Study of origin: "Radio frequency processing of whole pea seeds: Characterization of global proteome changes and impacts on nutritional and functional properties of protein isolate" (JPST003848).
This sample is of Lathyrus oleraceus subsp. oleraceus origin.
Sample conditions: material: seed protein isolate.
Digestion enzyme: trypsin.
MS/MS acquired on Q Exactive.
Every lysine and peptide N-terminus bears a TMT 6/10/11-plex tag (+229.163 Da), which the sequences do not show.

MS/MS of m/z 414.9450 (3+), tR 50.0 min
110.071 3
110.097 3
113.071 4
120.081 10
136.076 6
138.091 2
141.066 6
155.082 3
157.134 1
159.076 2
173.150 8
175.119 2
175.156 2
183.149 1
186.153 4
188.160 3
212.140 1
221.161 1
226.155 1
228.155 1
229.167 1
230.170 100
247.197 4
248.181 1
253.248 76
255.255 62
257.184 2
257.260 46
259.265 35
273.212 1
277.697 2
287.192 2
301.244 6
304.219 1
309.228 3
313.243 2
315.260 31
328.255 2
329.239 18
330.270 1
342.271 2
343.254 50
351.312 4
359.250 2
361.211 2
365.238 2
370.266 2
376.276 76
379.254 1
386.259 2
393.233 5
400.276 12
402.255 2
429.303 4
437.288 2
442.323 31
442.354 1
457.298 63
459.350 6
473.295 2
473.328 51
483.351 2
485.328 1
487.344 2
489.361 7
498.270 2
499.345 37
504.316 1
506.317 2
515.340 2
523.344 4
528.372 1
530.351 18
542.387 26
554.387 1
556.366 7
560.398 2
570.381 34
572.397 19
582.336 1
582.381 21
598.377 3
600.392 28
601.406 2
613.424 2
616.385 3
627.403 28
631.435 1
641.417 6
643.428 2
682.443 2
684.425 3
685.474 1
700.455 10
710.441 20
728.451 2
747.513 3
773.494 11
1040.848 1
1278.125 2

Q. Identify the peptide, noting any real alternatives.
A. IVGTLGPK
Confidence: confident
Alternatives: -

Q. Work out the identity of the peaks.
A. tag ion at 230.170; y1 at 376.276; y2 at 473.328; b1 at 343.254; b3 at 499.345; a1 at 315.260; b2 at 442.323; b4 at 600.392; b4-H2O at 582.381; a4 at 572.397; y3 at 530.351; y1-NH3 at 359.250; y4 at 643.428